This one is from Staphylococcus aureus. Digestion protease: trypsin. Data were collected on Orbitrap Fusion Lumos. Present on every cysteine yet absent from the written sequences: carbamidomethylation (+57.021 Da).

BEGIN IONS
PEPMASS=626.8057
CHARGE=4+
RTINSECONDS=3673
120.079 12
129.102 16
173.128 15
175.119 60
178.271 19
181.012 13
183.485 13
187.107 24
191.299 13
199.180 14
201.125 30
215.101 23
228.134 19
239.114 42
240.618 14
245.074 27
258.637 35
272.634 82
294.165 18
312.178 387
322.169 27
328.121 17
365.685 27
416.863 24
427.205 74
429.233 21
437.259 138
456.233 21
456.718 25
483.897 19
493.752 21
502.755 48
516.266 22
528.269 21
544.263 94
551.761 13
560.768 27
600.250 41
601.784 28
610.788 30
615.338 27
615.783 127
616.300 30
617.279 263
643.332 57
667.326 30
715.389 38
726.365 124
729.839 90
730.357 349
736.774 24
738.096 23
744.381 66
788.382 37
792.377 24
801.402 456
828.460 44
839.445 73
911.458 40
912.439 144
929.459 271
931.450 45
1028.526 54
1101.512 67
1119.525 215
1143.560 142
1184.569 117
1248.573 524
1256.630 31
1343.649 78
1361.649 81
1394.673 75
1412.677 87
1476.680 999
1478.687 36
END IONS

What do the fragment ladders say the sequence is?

Precursor m/z 626.8057, charge 4+, neutral mass 2503.194 Da.

y ladder (C-terminus first), start = water + proton (19.018):
y1 175.119: +156.101 = R
y2 312.178: +137.059 = H
y3 427.205: +115.027 = D
y4 617.279: +190.074 = W(+3.99)
y5 730.357: +113.078 = L/I
y6 801.402: +71.045 = A
y7 929.459: +128.057 = Q
y8 1028.526: +99.067 = V
y9 1143.560: +115.034 = D
y10 1256.630: +113.070 = L/I
Spacing between the final y ion and MH+: 1247.57 = a gap, not read here

Take a proton (1.007) as the start and read the b series from the N-terminus:
b2 239.114: +238.107 = a mass that would fit H + T
b? 544.263: +305.149 = a gap, not read here
b? 643.332: +99.069 = V
b? 744.381: +101.049 = T
b? 1119.525: +375.144 = a gap, not read here
b? 1248.573: +129.048 = E
b? 1361.649: +113.076 = L/I
b? 1476.680: +115.031 = D

The steps fix [238.107 Da][305.149 Da]VT[375.144 Da]ELDVQALW[Trp->Kynurenin]DHR, where a mass stands for residues that they leave open. Mass does not tell L from I, so L stands for either.

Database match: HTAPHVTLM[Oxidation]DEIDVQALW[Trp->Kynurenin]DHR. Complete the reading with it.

238.107: HT, 238.107 by calculation
305.149: APH, 305.149 by calculation
375.144: LM[Oxidation]D, 375.146 by calculation
Its calculated mass is 2503.191 Da, and the precursor gives 2503.194.

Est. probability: 90%
Matched peaks: {"173.128": "int. VT-CO", "175.119": "y1", "187.107": "int. DV-CO", "201.125": "int. VT", "215.101": "int. DV", "228.134": "int. VQ", "239.114": "b2", "245.074": "int. DE", "272.634": "b5++", "312.178": "y2", "322.169": "b6++", "365.685": "y5++", "416.863": "b11+++", "427.205": "y3", "429.233": "b8++", "456.233": "y7-H2O++", "456.718": "y7-NH3++", "493.752": "b9-H2O++", "502.755": "b9++", "516.266": "a5", "544.263": "b5", "600.250": "y4-NH3", "615.338": "a6", "615.783": "b11-H2O++", "617.279": "y4", "643.332": "b6", "726.365": "b7-H2O", "729.839": "b13-H2O++", "730.357": "y5", "744.381": "b7", "788.382": "b14++", "801.402": "y6", "839.445": "b8-H2O", "912.439": "y7-NH3", "929.459": "y7", "931.450": "y15++", "1028.526": "y8", "1101.512": "b10-H2O", "1119.525": "b10", "1143.560": "y9", "1184.569": "b11-CH4SO", "1248.573": "b11", "1256.630": "y10", "1343.649": "b12-H2O", "1361.649": "b12", "1412.677": "b13-CH4SO", "1476.680": "b13"}